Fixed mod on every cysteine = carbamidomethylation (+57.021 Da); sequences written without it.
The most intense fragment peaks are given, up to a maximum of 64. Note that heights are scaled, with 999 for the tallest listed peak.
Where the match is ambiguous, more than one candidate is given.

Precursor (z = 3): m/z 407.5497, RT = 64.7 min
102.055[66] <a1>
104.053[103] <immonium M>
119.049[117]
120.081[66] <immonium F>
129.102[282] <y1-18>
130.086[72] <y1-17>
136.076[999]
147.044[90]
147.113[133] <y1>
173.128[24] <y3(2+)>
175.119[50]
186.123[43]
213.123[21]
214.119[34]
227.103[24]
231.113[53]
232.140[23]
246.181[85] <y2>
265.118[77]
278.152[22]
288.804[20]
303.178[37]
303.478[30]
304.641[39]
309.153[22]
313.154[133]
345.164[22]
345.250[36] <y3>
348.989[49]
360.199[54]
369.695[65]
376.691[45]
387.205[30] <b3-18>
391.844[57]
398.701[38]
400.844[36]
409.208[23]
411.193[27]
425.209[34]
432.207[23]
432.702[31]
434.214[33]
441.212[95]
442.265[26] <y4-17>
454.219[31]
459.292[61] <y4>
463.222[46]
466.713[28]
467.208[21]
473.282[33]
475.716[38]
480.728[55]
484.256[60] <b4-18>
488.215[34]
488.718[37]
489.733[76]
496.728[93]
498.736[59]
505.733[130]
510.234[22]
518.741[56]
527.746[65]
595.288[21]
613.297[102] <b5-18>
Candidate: EFKPEMNVVK
ID confidence: probable, 90%
Calculated monoisotopic mass: 1219.6271 Da; Precursor error: +0.1 ppm; Matched intensity: 26%; Bond coverage: 4 of 9; Neutral mass: 1219.627 Da; Order not fixed by the main ion series: E1-M6

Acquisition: Protease used: trypsin. Setup: Q Exactive HF, HCD.